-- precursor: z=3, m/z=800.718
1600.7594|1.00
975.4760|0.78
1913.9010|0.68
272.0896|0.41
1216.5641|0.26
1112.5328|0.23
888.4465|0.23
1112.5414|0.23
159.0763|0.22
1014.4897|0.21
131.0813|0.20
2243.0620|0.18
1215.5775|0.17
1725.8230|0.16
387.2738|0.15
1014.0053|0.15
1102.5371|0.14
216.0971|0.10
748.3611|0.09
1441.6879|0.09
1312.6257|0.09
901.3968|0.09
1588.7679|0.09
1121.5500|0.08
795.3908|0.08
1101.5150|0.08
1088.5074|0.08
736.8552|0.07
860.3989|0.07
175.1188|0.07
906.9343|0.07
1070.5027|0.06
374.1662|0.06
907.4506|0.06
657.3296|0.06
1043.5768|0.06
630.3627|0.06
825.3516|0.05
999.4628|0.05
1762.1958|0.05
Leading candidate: SASQLTSHFESLHSEEQDVLR - secure
Formula: C101H158N30O38
Matched intensity: 52%
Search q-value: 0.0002
Precursor neutral mass: 2399.132 Da
Peak identities:
* 131.08 = a2
* 159.08 = b2
* 175.12 = y1
* 216.10 = int(SQ)
* 374.17 = b4
* 387.27 = y3
* 630.36 = y5
* 657.33 = b7-18
* 888.45 = y7
* 906.93 = y15(2+)
* 975.48 = y8
* 1014.01 = y17(2+)
* 1070.50 = b10-18
* 1088.51 = b10
* 1112.53 = y9
* 1121.55 = y19(2+)
* 1312.63 = y11
* 1441.69 = y12
* 1588.77 = y13
* 1725.82 = y14
* 1913.90 = y16

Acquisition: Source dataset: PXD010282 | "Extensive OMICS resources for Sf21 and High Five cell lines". The study covers Spodoptera frugiperda and Trichoplusia ni. Sample details: strain: High Five; material: cells; extract: tryptic peptides, high pH reversed-phase prefractionated; method: MaxQuant Andromeda peak list, HCD FTMS. Proteins were digested with trypsin. The peak lists were processed by MaxQuant, which moves fragments of known charge to their 1+ m/z.